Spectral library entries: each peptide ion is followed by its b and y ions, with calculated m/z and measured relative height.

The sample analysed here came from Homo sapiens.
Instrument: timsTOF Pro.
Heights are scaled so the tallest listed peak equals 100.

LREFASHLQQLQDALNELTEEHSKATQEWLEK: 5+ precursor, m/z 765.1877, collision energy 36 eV
605.820: 79% = b(10)(2+)
662.362: 75% = b(11)(2+)
704.373: 65% = b(6)
726.391: 59% = b(12)(2+)
819.423: 30% = b(14)(2+)
841.432: 56% = b(7)
858.415: 49% = y(14)(2+)
875.965: 84% = b(15)(2+)
914.957: 100% = y(15)(2+)
979.479: 72% = y(16)(2+)
997.508: 54% = b(17)(2+)
1004.505: 66% = y(8)
1093.042: 89% = y(18)(2+)

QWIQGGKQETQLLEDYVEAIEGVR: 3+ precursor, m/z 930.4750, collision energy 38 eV
315.145: 59% = b(2)
331.209: 47% = y(3)
428.229: 6% = b(3)
460.251: 57% = y(4)
556.288: 48% = b(4)
573.336: 35% = y(5)
578.791: 30% = b(10)(2+)
642.820: 61% = b(11)(2+)
644.373: 69% = y(6)
699.362: 59% = b(12)(2+)
773.415: 48% = y(7)
820.426: 47% = b(14)(2+)
872.484: 23% = y(8)
877.939: 64% = b(15)(2+)
926.484: 41% = b(8)
932.470: 100% = y(16)(2+)
959.471: 85% = b(16)(2+)
1009.005: 36% = b(17)(2+)
1035.547: 11% = y(9)
1055.527: 17% = b(9)
1073.526: 68% = b(18)(2+)
1117.569: 66% = y(20)(2+)
1230.108: 6% = b(21)(2+)
1238.140: 75% = y(22)(2+)
1279.616: 33% = y(11)

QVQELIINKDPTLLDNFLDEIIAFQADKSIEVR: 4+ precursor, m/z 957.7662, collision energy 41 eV
228.134: 8% = b(2)
356.193: 100% = b(3)
598.320: 29% = b(5)
603.346: 38% = y(5)
632.338: 99% = y(11)(2+)
639.856: 57% = b(11)(2+)
688.880: 54% = y(12)(2+)
690.380: 58% = b(12)(2+)
711.404: 44% = b(6)
803.464: 80% = b(14)(2+)
809.944: 49% = y(14)(2+)
824.488: 76% = b(7)
867.457: 85% = y(15)(2+)
923.999: 84% = y(16)(2+)
991.533: 56% = b(17)(2+)
997.533: 48% = y(17)(2+)
1045.564: 40% = y(9)
1112.068: 68% = y(19)(2+)
1181.652: 78% = b(10)
1225.152: 16% = y(21)(2+)
1263.669: 7% = y(11)
1324.203: 63% = y(23)(2+)

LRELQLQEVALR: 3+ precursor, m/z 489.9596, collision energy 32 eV
288.203: 24% = y(2)
359.240: 44% = y(3)
399.235: 59% = b(3)
458.309: 31% = y(4)
512.319: 72% = b(4)
587.351: 100% = y(5)
640.378: 69% = b(5)
715.410: 28% = y(6)
753.462: 37% = b(6)
881.520: 86% = b(7)
1010.563: 29% = b(8)

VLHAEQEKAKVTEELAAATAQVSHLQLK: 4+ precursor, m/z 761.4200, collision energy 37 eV
350.219: 47% = b(3)
421.256: 100% = b(4)
501.340: 68% = y(4)
512.301: 62% = y(9)(2+)
550.298: 34% = b(5)
562.825: 70% = y(10)(2+)
567.817: 82% = b(10)(2+)
617.351: 52% = b(11)(2+)
638.398: 56% = y(5)
678.357: 36% = b(6)
725.430: 28% = y(6)
732.396: 29% = b(13)(2+)
796.918: 27% = b(14)(2+)
824.499: 27% = y(7)
853.460: 48% = b(15)(2+)
888.978: 40% = b(16)(2+)
924.497: 69% = b(17)(2+)
935.495: 17% = b(8)
952.557: 46% = y(8)
1006.532: 39% = b(9)
1023.595: 32% = y(9)
1110.087: 46% = b(21)(2+)

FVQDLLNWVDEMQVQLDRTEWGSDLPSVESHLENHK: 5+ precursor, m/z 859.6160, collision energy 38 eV
398.215: 51% = y(3)
432.720: 68% = y(7)(2+)
490.230: 18% = b(4)
527.257: 23% = y(4)
590.291: 10% = y(10)(2+)
603.314: 48% = b(5)
638.818: 100% = y(11)(2+)
640.341: 29% = y(5)
695.360: 36% = y(12)(2+)
716.398: 23% = b(6)
752.873: 52% = y(13)(2+)
777.400: 23% = y(6)
796.389: 4% = y(14)(2+)
824.900: 31% = y(15)(2+)
830.441: 35% = b(7)
864.432: 18% = y(7)
993.475: 28% = y(8)
1016.520: 25% = b(8)
1276.628: 31% = y(11)
1359.658: 18% = b(11)

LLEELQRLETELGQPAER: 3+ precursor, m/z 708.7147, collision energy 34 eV
227.175: 51% = b(2)
304.162: 55% = y(2)
441.756: 49% = b(7)(2+)
472.251: 74% = y(4)
485.261: 41% = b(4)
600.310: 46% = y(5)
613.343: 90% = b(10)(2+)
657.331: 43% = y(6)
677.864: 66% = b(11)(2+)
763.900: 61% = y(13)(2+)
770.416: 12% = y(7)
820.442: 41% = y(14)(2+)
884.963: 100% = y(15)(2+)
899.458: 18% = y(8)
949.484: 33% = y(16)(2+)
1000.506: 43% = y(9)
1006.026: 22% = y(17)(2+)
1124.631: 18% = b(9)
1129.548: 30% = y(10)

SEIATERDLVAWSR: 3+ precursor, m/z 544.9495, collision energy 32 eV
330.166: 58% = b(3)
519.267: 83% = y(4)
566.299: 86% = y(9)(2+)
616.823: 72% = y(10)(2+)
652.341: 73% = y(11)(2+)
708.883: 100% = y(12)(2+)
731.420: 89% = y(6)
773.405: 86% = y(13)(2+)
902.421: 22% = b(8)
1015.505: 71% = b(9)